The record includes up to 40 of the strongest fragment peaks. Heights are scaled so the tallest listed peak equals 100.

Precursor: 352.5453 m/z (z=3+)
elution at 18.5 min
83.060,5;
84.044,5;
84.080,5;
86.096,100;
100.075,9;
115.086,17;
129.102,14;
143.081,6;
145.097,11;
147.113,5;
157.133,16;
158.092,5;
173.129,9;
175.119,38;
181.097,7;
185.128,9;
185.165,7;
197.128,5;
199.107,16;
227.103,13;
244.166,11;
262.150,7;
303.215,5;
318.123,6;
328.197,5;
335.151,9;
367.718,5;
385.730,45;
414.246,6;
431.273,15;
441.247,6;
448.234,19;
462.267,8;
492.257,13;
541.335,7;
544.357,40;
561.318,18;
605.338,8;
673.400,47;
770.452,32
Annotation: y1 +R at 175.119; y2 +K at 303.215; y3 +Q at 431.273; y4 +I at 544.357; y5 +E at 673.400; y6 +P at 770.452; y6²⁺ at 385.730; b2 +LA at 185.128; y1-NH3 at 158.092; y3-NH3 at 414.246; y5-H2O²⁺ at 328.197; a2 at 157.133; internal TP-H2O at 181.097; internal TP at 199.107; internal PE at 227.103; immonium E-H2O at 84.044; immonium K-NH3 at 84.080; immonium L/I at 86.096
Call: LATPEIQKR
Probability: 99%
Next best: none close
Modified residues: none
Chemical formula: C46H82N14O14
Theoretical neutral mass: 1054.6135 Da
Precursor mass error: +0.5 ppm
Share of listed intensity explained: 67%
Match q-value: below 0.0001
Taxon: Toxoplasma gondii
Measured neutral mass: 1054.614 Da

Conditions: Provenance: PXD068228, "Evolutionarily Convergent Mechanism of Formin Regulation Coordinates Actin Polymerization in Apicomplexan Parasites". Sample origin: Toxoplasma gondii ME49. Recorded for this sample: strain: ME49; extract: in-gel tryptic digest. Proteolytic enzyme: trypsin. Instrument = Orbitrap Eclipse.